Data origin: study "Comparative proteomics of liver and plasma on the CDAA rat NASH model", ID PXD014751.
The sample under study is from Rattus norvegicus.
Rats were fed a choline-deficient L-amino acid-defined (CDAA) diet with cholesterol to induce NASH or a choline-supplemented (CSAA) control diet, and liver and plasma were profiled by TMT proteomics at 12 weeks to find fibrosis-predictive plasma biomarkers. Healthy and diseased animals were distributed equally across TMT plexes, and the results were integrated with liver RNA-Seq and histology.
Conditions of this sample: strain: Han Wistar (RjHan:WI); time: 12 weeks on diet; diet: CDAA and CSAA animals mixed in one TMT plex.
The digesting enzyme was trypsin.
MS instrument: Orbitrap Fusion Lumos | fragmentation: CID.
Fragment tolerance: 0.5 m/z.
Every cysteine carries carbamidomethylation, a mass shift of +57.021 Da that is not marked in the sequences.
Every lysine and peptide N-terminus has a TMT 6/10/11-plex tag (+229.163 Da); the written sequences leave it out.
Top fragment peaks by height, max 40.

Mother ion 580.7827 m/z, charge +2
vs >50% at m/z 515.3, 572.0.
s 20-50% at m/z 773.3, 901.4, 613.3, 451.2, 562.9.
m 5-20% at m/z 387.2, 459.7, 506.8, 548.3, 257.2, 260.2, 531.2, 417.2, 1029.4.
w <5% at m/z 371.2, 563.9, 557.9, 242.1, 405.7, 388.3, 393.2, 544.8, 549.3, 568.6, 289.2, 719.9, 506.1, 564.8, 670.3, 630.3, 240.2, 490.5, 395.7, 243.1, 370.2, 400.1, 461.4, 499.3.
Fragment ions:
y2 +QL: 260.2
y4 +CQ: 548.3
b1 +Y: 393.2
b3 +GY: 613.3
b4 +C: 773.3
b5 +Q: 901.4
b6 +Q: 1029.4
y2-H2O: 242.1
y3-H2O: 370.2
y3-NH3: 371.2
y4-NH3: 531.2
parent-H2O 2+: 572.0
y4 13C: 549.3
Matches:
  YGYCQQL - 0.99
Formula: C49[13C]4H78N11[15N]O15S | Monoisotopic mass: 1159.5535 Da | Mass error: -2.3 ppm | Matched intensity: 44% | Order taken from the database: G2-Y3